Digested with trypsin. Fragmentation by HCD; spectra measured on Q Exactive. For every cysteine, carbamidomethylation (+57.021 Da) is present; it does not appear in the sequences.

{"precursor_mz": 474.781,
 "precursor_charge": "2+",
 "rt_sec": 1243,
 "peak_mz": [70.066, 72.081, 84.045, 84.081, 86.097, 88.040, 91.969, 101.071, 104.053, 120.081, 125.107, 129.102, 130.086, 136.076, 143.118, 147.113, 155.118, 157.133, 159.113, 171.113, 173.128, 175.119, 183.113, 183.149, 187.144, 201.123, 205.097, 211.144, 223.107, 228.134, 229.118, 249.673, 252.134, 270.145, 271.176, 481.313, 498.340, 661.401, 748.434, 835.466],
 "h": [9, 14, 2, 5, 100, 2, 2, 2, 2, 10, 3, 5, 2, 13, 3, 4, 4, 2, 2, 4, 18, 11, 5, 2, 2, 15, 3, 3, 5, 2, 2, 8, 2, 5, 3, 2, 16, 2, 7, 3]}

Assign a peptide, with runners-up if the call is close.
LSSYPLLR [99%]

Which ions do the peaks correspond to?
Imm-P (70.07), Imm-L/I (86.10), Imm-Y (136.08), a2 (173.13), y1 (175.12), b2-H2O (183.11), int. PL-CO (183.15), b2 (201.12), int. PL (211.14), y4++ (249.67), b3-H2O (270.15), y2-NH3 (271.18), y4-NH3 (481.31), y4 (498.34), y5 (661.40), y6 (748.43), y7 (835.47)

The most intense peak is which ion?
The m/z 86.097 peak is Imm-L/I, meaning the immonium ion of leucine or isoleucine.